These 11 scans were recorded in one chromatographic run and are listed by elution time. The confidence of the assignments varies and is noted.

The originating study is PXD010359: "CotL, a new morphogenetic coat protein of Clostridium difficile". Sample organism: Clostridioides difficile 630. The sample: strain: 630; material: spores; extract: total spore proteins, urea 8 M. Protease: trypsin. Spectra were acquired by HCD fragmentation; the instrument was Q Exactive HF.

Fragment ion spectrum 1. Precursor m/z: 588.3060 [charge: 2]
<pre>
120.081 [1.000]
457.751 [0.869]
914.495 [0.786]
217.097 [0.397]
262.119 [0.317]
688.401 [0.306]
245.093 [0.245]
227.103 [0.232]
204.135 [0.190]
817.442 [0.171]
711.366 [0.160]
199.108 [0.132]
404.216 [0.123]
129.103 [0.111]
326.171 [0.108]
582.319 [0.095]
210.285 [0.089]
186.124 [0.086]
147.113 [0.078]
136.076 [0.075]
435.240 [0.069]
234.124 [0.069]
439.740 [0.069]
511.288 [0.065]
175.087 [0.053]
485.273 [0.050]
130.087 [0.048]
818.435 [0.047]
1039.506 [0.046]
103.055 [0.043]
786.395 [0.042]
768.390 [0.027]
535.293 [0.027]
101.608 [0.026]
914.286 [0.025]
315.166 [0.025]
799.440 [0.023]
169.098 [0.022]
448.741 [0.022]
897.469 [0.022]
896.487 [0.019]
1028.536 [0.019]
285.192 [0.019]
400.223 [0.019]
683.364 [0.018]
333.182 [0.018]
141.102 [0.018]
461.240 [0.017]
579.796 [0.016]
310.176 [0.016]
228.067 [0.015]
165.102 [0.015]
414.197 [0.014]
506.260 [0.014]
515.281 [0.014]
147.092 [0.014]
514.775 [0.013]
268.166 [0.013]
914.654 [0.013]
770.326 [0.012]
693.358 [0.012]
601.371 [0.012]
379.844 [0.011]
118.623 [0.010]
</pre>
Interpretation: FNPEVK(cam)AEGK
Chance of being right: 65%
Close rivals: -
Assigned peaks: y1 at 147.113, y2 at 204.135, y4 at 404.216, y6 at 688.401, y7 at 817.442, y8 at 914.495, y8++ at 457.751, y9 at 1028.536, y9++ at 514.775, b2 at 262.119, y1-H2O at 129.103, y1-NH3 at 130.087, y2-H2O at 186.124, y3-H2O at 315.166, y7-H2O++ at 400.223, y8-H2O at 896.487, y8-NH3 at 897.469, y8-H2O++ at 448.741, y9-NH3++ at 506.260, b2-NH3 at 245.093, a2 at 234.124, prec-NH3++ at 579.796, int. PE-CO at 199.108, int. PE at 227.103, int. VK(cam) at 285.192, int. PEV at 326.171, int. EVK(cam)A at 485.273, int. PEVK(cam) at 511.288, int. PEVK(cam)AE at 711.366, Imm-F at 120.081, y9++ 13C at 515.281

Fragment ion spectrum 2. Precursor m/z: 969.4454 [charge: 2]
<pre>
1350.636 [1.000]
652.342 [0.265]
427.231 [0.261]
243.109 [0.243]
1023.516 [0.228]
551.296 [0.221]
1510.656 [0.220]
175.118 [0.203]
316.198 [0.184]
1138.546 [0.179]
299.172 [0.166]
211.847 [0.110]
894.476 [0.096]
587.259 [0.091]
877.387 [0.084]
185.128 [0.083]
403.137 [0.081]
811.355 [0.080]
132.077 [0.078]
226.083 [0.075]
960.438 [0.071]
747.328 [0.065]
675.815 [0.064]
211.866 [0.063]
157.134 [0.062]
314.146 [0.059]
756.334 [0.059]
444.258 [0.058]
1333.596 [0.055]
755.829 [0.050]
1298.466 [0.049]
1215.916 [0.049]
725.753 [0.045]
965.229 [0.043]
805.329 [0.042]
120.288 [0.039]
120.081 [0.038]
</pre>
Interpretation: LANQC(cam)PDDENKTGGYVR selected as M+1
Chance of being right: 99%
Close rivals: -
Protein's organism: Clostridioides difficile
Order taken from the database: L1-A2, P6-D7, N10-K11, G13-V16
Assigned peaks: y1 at 175.118, y5 at 551.296, y6 at 652.342, y8 at 894.476, y9 at 1023.516, y10 at 1138.546, y12 at 1350.636, y12++ at 675.815, y13 at 1510.656, y13++ at 755.829, b2 at 185.128, b3 at 299.172, b4 at 427.231, b5 at 587.259, y12-NH3 at 1333.596, y13-NH3++ at 747.328, y14-NH3++ at 811.355, a2 at 157.134, prec-NH3++ at 960.438, int. NQ at 243.109, int. ANQ at 314.146, int. NQC(cam) at 403.137, y13++ 13C at 756.334

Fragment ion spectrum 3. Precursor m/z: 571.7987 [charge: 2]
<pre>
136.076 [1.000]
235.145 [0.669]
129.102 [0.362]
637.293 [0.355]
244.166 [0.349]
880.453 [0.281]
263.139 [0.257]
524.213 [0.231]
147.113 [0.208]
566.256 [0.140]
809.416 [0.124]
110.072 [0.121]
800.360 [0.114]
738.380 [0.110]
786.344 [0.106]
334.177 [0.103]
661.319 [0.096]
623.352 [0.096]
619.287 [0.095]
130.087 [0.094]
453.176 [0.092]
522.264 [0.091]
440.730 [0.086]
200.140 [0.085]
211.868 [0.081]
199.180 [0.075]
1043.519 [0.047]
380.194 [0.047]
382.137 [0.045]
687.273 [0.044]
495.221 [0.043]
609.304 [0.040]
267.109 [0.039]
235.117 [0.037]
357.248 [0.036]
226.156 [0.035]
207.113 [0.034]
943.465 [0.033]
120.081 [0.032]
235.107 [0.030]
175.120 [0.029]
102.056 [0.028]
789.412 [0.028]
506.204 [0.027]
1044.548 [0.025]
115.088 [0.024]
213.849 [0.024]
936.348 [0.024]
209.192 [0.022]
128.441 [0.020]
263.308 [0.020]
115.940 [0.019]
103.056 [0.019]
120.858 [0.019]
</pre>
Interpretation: VYAAN(deam)HEIPK
Chance of being right: 99%
Close rivals: -
Protein's organism: Clostridioides difficile
Order taken from the database: H6-E7
Assigned peaks: y1 at 147.113, y2 at 244.166, y3 at 357.248, y5 at 623.352, y6 at 738.380, y7 at 809.416, y8 at 880.453, y8++ at 440.730, y9 at 1043.519, y9++ at 522.264, b2 at 263.139, b3 at 334.177, b7 at 786.344, y1-H2O at 129.102, y1-NH3 at 130.087, y2-H2O at 226.156, a2 at 235.145, int. YA-CO at 207.113, int. YA at 235.107, int. HE at 267.109, int. HEI at 380.194, int. N(deam)HE at 382.137, int. AN(deam)HE at 453.176, int. N(deam)HEI at 495.221, Imm-E at 102.056, Imm-H at 110.072, Imm-Y at 136.076

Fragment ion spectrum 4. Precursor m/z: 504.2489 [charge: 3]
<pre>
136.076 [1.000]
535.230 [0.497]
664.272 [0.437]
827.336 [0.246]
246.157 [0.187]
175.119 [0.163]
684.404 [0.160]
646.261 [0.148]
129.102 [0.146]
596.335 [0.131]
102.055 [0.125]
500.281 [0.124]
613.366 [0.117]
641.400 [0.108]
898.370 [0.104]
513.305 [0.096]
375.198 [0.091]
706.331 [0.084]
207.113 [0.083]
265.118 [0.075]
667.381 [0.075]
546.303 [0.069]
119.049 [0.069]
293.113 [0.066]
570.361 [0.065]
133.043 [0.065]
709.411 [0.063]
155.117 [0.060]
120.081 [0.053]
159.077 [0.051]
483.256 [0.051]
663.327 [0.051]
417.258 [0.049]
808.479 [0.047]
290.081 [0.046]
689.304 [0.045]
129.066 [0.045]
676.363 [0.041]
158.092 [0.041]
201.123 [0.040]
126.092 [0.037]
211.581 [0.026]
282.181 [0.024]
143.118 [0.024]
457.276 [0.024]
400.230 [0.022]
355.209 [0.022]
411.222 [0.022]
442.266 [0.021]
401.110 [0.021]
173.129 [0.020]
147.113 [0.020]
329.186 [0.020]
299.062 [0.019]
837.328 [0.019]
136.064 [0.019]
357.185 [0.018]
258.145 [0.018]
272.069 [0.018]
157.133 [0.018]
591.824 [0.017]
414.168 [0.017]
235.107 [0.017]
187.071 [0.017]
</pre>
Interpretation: KK(carb)EALAYEC(cam)EAR
Chance of being right: 75%
Close rivals: (carb)-KKEALAYEC(cam)EAR (prob. 10%)
The peaks do not settle the modification site.
Protein's organism: Clostridioides difficile
Assigned peaks for the first candidate: y1 at 175.119, y2 at 246.157, y3 at 375.198, y4 at 535.230, y5 at 664.272, y6 at 827.336, y6++ at 414.168, y7 at 898.370, b4 at 500.281, b5 at 613.366, b6 at 684.404, y1-NH3 at 158.092, y3-H2O at 357.185, y5-H2O at 646.261, b4-NH3 at 483.256, b5-NH3 at 596.335, b6-NH3 at 667.381, int. AY-CO at 207.113, int. AY at 235.107, int. YE-CO at 265.118, int. EC(cam)-H2O at 272.069, int. EC(cam) at 290.081, int. YE at 293.113, Imm-E at 102.055, Imm-C(cam) at 133.043, Imm-Y at 136.076

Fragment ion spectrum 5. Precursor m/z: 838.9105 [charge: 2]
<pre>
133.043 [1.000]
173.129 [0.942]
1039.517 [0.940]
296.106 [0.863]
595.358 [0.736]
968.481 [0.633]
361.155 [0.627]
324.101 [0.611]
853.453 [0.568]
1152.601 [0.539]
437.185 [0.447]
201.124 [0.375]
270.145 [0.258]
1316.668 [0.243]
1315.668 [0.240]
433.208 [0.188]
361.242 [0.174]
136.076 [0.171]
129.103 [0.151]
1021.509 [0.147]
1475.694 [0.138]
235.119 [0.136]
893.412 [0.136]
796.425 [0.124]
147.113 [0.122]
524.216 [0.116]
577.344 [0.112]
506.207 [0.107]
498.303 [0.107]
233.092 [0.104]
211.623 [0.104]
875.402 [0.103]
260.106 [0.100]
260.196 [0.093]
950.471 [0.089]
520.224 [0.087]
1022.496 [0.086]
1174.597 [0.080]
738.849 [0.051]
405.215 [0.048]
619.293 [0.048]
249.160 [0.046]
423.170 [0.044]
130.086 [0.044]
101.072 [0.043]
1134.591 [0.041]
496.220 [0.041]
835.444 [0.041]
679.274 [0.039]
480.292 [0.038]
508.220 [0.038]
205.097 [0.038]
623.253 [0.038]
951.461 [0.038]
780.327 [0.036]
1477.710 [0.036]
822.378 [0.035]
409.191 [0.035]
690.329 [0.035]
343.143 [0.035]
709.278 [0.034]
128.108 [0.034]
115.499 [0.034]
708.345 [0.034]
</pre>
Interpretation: TVC(cam)YLADGSNPHTLK selected as M+1
Chance of being right: 99%
Close rivals: -
Protein's organism: Clostridioides difficile
Order taken from the database: T1-V2, S9-N10
Assigned peaks: y1 at 147.113, y2 at 260.196, y3 at 361.242, y4 at 498.303, y5 at 595.358, y7 at 796.425, y8 at 853.453, y9 at 968.481, y10 at 1039.517, y11 at 1152.601, y12 at 1315.668, y13 at 1475.694, b2 at 201.124, b3 at 361.155, b4 at 524.216, b6 at 708.345, y1-H2O at 129.103, y1-NH3 at 130.086, y4-H2O at 480.292, y5-H2O at 577.344, y8-H2O at 835.444, y9-H2O at 950.471, y9-NH3 at 951.461, y10-H2O at 1021.509, y10-NH3 at 1022.496, y11-H2O at 1134.591, b3-H2O at 343.143, b4-H2O at 506.207, b5-H2O at 619.293, b6-H2O at 690.329, a2 at 173.129, a4 at 496.220, int. PH at 235.119, int. VC(cam) at 260.106, int. C(cam)Y-CO at 296.106, int. C(cam)Y at 324.101, int. VC(cam)Y at 423.170, int. C(cam)YL at 437.185, int. C(cam)YLA at 508.220, Imm-C(cam) at 133.043, Imm-Y at 136.076, y12 13C at 1316.668

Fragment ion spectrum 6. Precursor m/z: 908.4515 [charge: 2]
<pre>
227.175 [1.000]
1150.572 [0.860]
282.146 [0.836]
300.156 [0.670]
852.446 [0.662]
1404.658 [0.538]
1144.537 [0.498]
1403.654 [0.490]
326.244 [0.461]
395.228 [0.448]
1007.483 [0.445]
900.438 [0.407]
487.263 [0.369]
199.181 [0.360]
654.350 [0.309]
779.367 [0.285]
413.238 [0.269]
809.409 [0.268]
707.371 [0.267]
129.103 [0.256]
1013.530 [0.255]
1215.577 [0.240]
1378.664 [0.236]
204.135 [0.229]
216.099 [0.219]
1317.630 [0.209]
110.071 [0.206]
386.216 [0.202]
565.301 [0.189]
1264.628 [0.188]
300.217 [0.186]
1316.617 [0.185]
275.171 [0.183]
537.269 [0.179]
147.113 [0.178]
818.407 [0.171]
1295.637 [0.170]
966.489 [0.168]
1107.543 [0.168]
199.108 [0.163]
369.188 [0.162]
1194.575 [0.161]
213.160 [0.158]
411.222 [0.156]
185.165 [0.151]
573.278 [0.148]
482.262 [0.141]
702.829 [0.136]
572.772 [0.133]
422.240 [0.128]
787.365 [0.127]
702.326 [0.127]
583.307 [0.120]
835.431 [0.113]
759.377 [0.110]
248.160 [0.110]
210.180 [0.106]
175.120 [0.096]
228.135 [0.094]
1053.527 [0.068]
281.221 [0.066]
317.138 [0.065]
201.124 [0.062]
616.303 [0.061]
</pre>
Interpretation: (fo)-GITISTAHVEYETPNR
Chance of being right: 85%
Close rivals: -
Protein's organism: Clostridioides difficile
Order taken from the database: G1-I2, V9-E10, P14-N15
Assigned peaks: y1 at 175.120, y3 at 386.216, y4 at 487.263, y5 at 616.303, y6 at 779.367, y8 at 1007.483, y9 at 1144.537, y9++ at 572.772, y10 at 1215.577, y11 at 1316.617, y12 at 1403.654, y12++ at 702.326, b2 at 199.108, b3 at 300.156, b4 at 413.238, b8 at 809.409, y3-NH3 at 369.188, b3-H2O at 282.146, b4-H2O at 395.228, b5-H2O at 482.262, b6-H2O at 583.307, b7-H2O at 654.350, int. IS at 201.124, Imm-H at 110.071, y9++ 13C at 573.278, y12++ 13C at 702.829, y11 13C at 1317.630, y12 13C at 1404.658

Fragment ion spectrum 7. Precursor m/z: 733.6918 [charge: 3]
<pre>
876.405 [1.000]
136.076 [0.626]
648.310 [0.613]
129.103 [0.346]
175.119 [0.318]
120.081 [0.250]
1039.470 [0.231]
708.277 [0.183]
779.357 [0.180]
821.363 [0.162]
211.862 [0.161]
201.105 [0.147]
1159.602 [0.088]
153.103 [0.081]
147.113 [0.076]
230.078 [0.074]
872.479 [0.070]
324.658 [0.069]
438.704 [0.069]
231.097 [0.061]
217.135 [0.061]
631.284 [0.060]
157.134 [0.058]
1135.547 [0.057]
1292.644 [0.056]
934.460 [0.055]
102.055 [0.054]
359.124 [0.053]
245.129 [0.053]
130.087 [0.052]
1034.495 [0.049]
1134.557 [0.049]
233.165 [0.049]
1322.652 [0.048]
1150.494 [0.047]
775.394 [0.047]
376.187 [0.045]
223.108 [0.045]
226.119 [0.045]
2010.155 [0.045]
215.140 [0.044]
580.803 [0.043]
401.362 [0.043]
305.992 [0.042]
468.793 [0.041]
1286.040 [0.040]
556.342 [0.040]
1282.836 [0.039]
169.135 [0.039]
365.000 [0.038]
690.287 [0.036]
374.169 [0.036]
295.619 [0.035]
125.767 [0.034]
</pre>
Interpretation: KIKGEPFETEYPMPNFDR selected as M+1
Chance of being right: 90%
Close rivals: -
Protein's organism: Clostridioides difficile
Order taken from the database: K1-E5, P6-E10, P14-D17
Assigned peaks: y1 at 175.119, y5 at 648.310, y5++ at 324.658, y6 at 779.357, y7 at 876.405, y7++ at 438.704, y8 at 1039.470, b5 at 556.342, b10 at 1159.602, b11 at 1322.652, y5-NH3 at 631.284, y9-H2O at 1150.494, int. PF-CO at 217.135, int. ET at 231.097, int. PF at 245.129, int. EPF at 374.169, Imm-E at 102.055, Imm-F at 120.081, Imm-Y at 136.076

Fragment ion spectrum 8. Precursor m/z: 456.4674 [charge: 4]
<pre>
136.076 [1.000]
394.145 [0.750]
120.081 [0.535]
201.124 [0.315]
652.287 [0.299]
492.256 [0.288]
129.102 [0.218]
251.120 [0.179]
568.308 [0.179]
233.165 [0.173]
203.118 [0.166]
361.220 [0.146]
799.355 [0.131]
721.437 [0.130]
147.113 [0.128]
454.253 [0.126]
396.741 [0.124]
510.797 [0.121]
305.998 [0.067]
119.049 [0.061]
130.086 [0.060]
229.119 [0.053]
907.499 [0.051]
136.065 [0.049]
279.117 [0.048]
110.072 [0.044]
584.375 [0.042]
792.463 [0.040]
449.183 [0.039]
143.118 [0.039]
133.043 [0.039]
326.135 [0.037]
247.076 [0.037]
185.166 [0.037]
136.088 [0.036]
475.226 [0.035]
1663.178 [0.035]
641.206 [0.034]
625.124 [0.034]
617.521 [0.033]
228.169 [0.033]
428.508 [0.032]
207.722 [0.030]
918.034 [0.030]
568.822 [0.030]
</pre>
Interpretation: FMDMYDLDAHVD(-h2o)KIK
Chance of being right: 85%
Close rivals: -
Protein's organism: Clostridioides difficile
Order taken from the database: F1-M2, M4-Y5, V11-I14
Assigned peaks: y1 at 147.113, y5 at 584.375, y6 at 721.437, y6++ at 361.220, y7 at 792.463, y7++ at 396.741, y8 at 907.499, y8++ at 454.253, y9++ at 510.797, y10++ at 568.308, b2 at 279.117, b3 at 394.145, y1-H2O at 129.102, y1-NH3 at 130.086, a2 at 251.120, int. DL-CO at 201.124, int. DL at 229.119, int. MD at 247.076, Imm-H at 110.072, Imm-F at 120.081, Imm-Y at 136.076

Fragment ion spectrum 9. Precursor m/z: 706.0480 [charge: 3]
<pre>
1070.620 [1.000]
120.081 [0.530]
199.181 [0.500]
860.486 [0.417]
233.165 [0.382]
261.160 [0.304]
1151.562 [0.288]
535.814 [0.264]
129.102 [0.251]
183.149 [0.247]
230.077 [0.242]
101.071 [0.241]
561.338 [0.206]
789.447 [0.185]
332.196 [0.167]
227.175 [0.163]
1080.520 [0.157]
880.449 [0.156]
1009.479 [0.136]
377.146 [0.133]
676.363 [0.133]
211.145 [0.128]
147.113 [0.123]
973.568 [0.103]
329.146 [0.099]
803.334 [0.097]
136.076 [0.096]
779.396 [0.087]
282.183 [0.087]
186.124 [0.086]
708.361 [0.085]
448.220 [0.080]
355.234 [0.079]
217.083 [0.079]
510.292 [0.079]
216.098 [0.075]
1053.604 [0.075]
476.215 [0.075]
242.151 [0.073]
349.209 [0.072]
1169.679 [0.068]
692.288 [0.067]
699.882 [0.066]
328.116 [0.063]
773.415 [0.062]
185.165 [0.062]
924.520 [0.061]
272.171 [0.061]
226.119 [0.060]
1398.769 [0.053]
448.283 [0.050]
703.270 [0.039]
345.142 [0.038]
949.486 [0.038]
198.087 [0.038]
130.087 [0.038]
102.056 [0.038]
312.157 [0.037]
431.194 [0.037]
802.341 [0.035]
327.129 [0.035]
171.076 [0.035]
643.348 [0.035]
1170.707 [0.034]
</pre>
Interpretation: LLQSEFN(deam)NVPIALDTANKK
Chance of being right: 55%
Close rivals: LLQSEFNN(deam)VPIALDTANKK (prob. 45%)
The peaks do not settle the modification site.
Protein's organism: Clostridioides difficile
Assigned peaks for the first candidate: y1 at 147.113, y5 at 561.338, y6 at 676.363, y7 at 789.447, y8 at 860.486, y9 at 973.568, y10 at 1070.620, y10++ at 535.814, y11 at 1169.679, y13 at 1398.769, y13++ at 699.882, y14++ at 773.415, b2 at 227.175, b3 at 355.234, y1-H2O at 129.102, y1-NH3 at 130.087, y10-NH3 at 1053.604, a2 at 199.181, int. PI-CO at 183.149, int. QS-H2O at 198.087, int. PI at 211.145, int. QS at 216.098, int. SE at 217.083, int. N(deam)N at 230.077, int. LQ at 242.151, int. PIA at 282.183, int. QSE-H2O at 327.129, int. N(deam)NV at 329.146, int. QSE at 345.142, int. FN(deam)N at 377.146, int. FN(deam)NV at 476.215, int. PIALD at 510.292, Imm-Q at 101.071, Imm-E at 102.056, Imm-F at 120.081

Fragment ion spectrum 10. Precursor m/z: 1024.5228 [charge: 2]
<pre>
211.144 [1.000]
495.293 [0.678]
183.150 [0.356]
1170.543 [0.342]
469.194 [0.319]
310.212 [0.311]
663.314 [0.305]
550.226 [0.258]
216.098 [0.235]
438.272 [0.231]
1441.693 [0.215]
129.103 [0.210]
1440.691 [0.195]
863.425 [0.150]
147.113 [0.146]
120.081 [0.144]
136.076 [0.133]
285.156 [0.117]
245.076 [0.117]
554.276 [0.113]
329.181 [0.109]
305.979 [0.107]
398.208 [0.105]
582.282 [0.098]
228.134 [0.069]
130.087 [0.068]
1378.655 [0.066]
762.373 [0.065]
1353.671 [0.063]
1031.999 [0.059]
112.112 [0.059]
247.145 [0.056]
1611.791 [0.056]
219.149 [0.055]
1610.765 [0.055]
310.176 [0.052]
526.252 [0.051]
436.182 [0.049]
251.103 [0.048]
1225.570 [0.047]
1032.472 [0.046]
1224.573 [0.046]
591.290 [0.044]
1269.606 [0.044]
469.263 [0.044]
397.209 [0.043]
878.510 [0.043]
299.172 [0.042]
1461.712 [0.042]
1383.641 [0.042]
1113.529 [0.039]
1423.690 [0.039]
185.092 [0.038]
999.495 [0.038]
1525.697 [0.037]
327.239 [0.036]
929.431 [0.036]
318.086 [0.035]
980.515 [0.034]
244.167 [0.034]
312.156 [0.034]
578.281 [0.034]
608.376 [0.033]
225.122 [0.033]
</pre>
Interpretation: (+26)-IAVQGIGNVGSYTVLNC(cam)EK
Chance of being right: 90%
Close rivals: -
Order taken from the database: I1-A2, S11-Y12, C17-E18
Assigned peaks: y1 at 147.113, y3 at 436.182, y4 at 550.226, y5 at 663.314, y6 at 762.373, y7 at 863.425, y9 at 1113.529, y10 at 1170.543, y11 at 1269.606, y12 at 1383.641, y13 at 1440.691, y15 at 1610.765, b2 at 211.144, b3 at 310.212, b4 at 438.272, b5 at 495.293, b6 at 608.376, b9 at 878.510, y1-H2O at 129.103, y1-NH3 at 130.087, a1 at 112.112, a2 at 183.150, int. VQ at 228.134, int. SY at 251.103, int. VQG at 285.156, int. AVQ at 299.172, Imm-Y at 136.076, y13 13C at 1441.693

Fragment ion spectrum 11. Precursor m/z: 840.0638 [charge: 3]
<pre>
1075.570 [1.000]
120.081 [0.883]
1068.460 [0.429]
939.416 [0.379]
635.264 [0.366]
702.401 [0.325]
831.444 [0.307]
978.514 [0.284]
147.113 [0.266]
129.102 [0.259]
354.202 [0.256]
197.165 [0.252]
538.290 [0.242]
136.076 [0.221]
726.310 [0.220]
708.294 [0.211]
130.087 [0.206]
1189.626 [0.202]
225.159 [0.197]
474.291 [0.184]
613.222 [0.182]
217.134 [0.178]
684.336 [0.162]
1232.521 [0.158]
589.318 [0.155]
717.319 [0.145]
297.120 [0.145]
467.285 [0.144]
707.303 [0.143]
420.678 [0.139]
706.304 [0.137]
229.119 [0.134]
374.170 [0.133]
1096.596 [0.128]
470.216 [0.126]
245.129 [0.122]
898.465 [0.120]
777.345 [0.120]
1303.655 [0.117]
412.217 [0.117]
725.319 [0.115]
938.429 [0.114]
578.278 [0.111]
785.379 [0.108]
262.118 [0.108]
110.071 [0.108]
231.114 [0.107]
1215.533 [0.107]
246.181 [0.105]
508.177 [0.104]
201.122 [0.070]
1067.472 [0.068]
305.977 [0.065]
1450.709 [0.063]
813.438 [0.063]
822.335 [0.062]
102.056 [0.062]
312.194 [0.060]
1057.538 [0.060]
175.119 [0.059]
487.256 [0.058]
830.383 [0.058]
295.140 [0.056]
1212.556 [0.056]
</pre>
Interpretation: N(deam)GHSESINVEFNNPFELDDLVK
Chance of being right: 95%
Close rivals: -
Protein's organism: Clostridioides difficile
Order taken from the database: N1-S6, D19-L20
Assigned peaks: y1 at 147.113, y2 at 246.181, y4 at 474.291, y5 at 589.318, y6 at 702.401, y7 at 831.444, y8 at 978.514, y9 at 1075.570, y9++ at 538.290, y10 at 1189.626, y11 at 1303.655, y12 at 1450.709, b6 at 613.222, b7 at 726.310, b8++ at 420.678, b9 at 939.416, b9++ at 470.216, b10 at 1068.460, b11 at 1215.533, y1-H2O at 129.102, y1-NH3 at 130.087, y7-H2O at 813.438, b5-H2O at 508.177, b7-H2O at 708.294, b8-H2O at 822.335, int. SI at 201.122, int. PF-CO at 217.134, int. VE at 229.119, int. PF at 245.129, int. FN at 262.118, int. PFE at 374.170, int. PFEL at 487.256, Imm-E at 102.056, Imm-H at 110.071, Imm-F at 120.081